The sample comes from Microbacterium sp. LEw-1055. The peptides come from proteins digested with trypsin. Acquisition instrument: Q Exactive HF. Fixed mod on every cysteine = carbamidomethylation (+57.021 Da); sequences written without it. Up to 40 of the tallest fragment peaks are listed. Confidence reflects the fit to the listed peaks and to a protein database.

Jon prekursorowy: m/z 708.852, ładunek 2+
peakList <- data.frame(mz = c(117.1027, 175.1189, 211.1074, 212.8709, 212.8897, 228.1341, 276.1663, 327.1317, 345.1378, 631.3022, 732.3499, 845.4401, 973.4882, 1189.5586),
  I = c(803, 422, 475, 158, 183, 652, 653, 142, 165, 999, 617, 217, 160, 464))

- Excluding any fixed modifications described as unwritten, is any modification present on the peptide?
  No, there is none to report.

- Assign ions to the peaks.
  175.1189  y1+ +R
276.1663  y2+ +T
631.3022  y5+ +PEE
732.3499  y6+ +T
845.4401  y7+ +L
973.4882  y8+ +Q
1189.5586  y10+ +TD
228.1341  b2+ +VQ
211.1074  b2-NH3+
327.1317  internal QTD-H2O
345.1378  internal QTD

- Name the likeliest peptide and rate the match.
  VQTDQLTPEETR
Reliability: 0.99